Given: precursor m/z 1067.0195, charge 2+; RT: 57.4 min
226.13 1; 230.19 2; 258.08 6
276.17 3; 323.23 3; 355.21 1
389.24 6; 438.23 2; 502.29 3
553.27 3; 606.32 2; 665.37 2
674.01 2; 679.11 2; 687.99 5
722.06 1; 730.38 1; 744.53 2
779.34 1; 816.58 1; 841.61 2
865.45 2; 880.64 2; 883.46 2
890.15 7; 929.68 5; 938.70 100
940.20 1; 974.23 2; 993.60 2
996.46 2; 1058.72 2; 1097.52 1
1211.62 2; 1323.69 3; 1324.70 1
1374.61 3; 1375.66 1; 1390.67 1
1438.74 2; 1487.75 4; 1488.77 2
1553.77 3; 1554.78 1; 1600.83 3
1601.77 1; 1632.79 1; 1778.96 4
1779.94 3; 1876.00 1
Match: WAPPKDDGGSEITNYILEK (90%)
PTMs: none
Chemical formula: C96H145N23O32
Calculated monoisotopic mass: 2132.0426 Da
Cleavages seen: 13 of 18
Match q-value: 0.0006
Protein match: Titin (TTN, Q8WZ42)
Residues: 21024-21042
Observed mass: 2132.024 Da
Residues the ladder does not order: G8-E11, T13-N14, E18-K19
Peak assignments:
y2 276.17
y3 389.24
y4 502.29
y5 665.37
y7 880.64
y8 993.60
y12 1323.69
y13 1438.74
y14 1553.77
y15++ 841.61
y16 1778.96
y16++ 890.15
y17++ 938.70
y18++ 974.23
b3 355.21
a2 230.19
y12 isotope 1324.70
y14 isotope 1554.78
y16 isotope 1779.94

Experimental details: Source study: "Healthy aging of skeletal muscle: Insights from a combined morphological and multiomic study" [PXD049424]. Derived from Homo sapiens. Experimental condition: material: skeletal muscle biopsy; clinical group: healthy (no neuromuscular disorder); extract: whole tissue protein lysate, tryptic digest. Cleaved with trypsin. Mass spectrometer Orbitrap Fusion Lumos, fragmentation HCD. The fragment scans are low resolution (about ±0.5 m/z).